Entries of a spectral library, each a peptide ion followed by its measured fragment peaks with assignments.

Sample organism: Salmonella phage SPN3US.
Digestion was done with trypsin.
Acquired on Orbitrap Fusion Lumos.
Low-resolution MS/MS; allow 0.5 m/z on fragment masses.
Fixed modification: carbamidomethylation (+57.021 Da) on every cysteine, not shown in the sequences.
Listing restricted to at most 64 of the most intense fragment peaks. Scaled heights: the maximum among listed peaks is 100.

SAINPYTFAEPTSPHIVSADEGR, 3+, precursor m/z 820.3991
(1051.42;100)
(1052.38;78)
(629.29;74) <b6-NH3>
(936.38;74)
(683.25;57) <y13²⁺>
(201.05;51)
(228.18;48)
(361.15;45) <y3>
(733.33;45) <y7>
(272.10;39) <b3>
(857.07;39) <y16²⁺>
(490.22;38)
(472.13;36)
(739.11;36) <b14²⁺>
(634.23;36) <y6>
(229.14;36)
(683.98;35)
(1080.40;33) <y10>
(907.99;32)
(233.16;31)
(783.49;30) <y15²⁺>
(1037.93;29) <y19²⁺>
(362.14;28)
(261.14;28)
(630.26;27) <b6-NH3 13C>
(540.80;27) <y10²⁺>
(302.09;27)
(747.89;24) <y14²⁺>
(907.35;24) <y17²⁺>
(235.13;22)
(1365.49;22) <y13>
(466.16;22) <b5-NH3>
(136.15;21) <imm. Y>
(1037.32;21)
(476.17;20) <y4>
(341.19;20)
(1081.43;20) <y10 13C>
(1366.51;20) <y13 13C>
(175.15;20) <y1>
(344.09;19) <y3-NH3>
(232.10;19) <y2>
(589.31;18)
(386.13;18) <b4>
(417.22;18)
(358.11;18)
(1124.42;18)
(159.10;17) <b2>
(131.03;17) <a2>
(491.15;17)
(846.33;17) <y8>
(202.05;17)
(1150.54;16) <y11-NH3>
(279.19;16)
(227.16;16)
(635.30;15) <y6 13C>
(465.21;15) <b5-H2O>
(316.11;15)
(492.24;15)
(332.26;15)
(348.21;15)
(329.19;15)
(571.21;15)
(734.30;15) <y7 13C>
(709.28;14)
Reliability: 99%

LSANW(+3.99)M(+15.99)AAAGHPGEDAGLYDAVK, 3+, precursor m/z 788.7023
(1234.61;100) <y12>
(821.43;79) <y17²⁺>
(617.83;67) <y12²⁺>
(183.22;65)
(201.14;58) <b2>
(785.96;58) <y16²⁺>
(173.14;56) <a2>
(147.09;55) <y1>
(317.31;55) <y3>
(895.03;50) <y18²⁺>
(836.53;48) <y8>
(136.10;44) <imm. Y>
(129.13;43) <y1-H2O>
(750.35;42) <y15²⁺>
(254.20;41) <b3-H2O>
(374.24;37)
(110.14;36) <imm. H>
(246.14;34) <y2>
(175.19;32)
(130.16;31)
(765.42;30) <y7>
(989.71;30)
(302.27;29)
(473.17;29)
(174.11;29)
(918.42;29) <b9-H2O>
(408.17;29)
(595.32;28) <y5>
(770.57;28)
(1014.87;26)
(159.17;26) <y3²⁺>
(602.28;26)
(341.16;26)
(386.24;26) <b4>
(432.29;26) <y4>
(862.82;26)
(380.27;25)
(779.67;25)
(305.16;25)
(169.12;25)
(555.29;25)
(309.20;25)
(399.15;25)
(186.12;23)
(951.52;23) <y9>
(298.22;23) <y5²⁺>
(358.17;22)
(1047.12;22) <y20²⁺>
(527.32;22)
(585.30;22)
(303.17;22)
(463.25;22)
(559.33;22) <b5-NH3>
(822.11;22)
(1137.61;21) <y11>
(686.33;21) <y13²⁺>
(846.53;21)
(171.07;20)
(373.22;20)
(155.13;20)
(316.21;20)
(279.16;20)
(337.27;20)
(981.43;20)
Reliability: 90%